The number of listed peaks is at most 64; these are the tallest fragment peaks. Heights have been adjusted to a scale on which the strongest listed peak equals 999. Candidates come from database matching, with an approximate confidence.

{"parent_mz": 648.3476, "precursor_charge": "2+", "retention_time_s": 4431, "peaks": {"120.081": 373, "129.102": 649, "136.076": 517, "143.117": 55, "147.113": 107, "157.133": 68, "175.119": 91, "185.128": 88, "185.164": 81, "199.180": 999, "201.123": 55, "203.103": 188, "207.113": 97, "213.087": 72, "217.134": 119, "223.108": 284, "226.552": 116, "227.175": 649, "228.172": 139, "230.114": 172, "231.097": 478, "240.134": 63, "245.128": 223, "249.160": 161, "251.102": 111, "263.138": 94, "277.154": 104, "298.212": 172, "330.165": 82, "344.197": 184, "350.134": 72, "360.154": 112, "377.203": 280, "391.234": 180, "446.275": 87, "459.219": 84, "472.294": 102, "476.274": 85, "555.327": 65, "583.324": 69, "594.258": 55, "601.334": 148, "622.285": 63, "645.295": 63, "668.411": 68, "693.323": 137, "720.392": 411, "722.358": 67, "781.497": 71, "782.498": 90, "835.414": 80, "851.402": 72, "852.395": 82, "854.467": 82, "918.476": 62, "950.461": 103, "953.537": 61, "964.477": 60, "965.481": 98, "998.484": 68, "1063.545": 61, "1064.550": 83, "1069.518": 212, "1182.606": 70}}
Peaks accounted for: [(377.20, "y3+ +KET"), (476.27, "y4+ +V"), (720.39, "y6+ +PF"), (835.41, "y7+ +D"), (998.48, "y8+ +Y"), (1069.52, "y9+ +A"), (1182.61, "y10+ +L"), (227.18, "b2+ +IL"), (298.21, "b3+ +A"), (231.10, "y2-H2O+"), (199.18, "a2+"), (157.13, "internal LA-CO"), (185.13, "internal LA"), (213.09, "internal DP"), (217.13, "internal PF-CO"), (228.17, "internal VK"), (245.13, "internal PF"), (344.20, "internal PFV"), (350.13, "internal AYD"), (360.15, "internal DPF"), (472.29, "internal PFVK"), (601.33, "internal PFVKE"), (120.08, "immonium F"), (136.08, "immonium Y")]
Top candidate: ILAYDPFVKET (confidence 99%)
Elemental formula: C62H94N12O18
Precursor error: -0.2 ppm
Share of listed intensity explained: 57%
Backbone bonds with an ion: 7 of 10
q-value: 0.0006
Observed mass: 1294.681 Da
Specificity: one end was not made by the enzyme
Residues the ladder does not order: P6-F7, K9-T11

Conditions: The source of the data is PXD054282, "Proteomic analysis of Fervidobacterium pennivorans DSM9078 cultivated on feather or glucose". The sample was sourced from Fervidobacterium pennivorans DSM 9078. The sample: strain: DSM 9078; genome: CP003260. Digestion of the proteins employed trypsin. MS used: Orbitrap Exploris 480.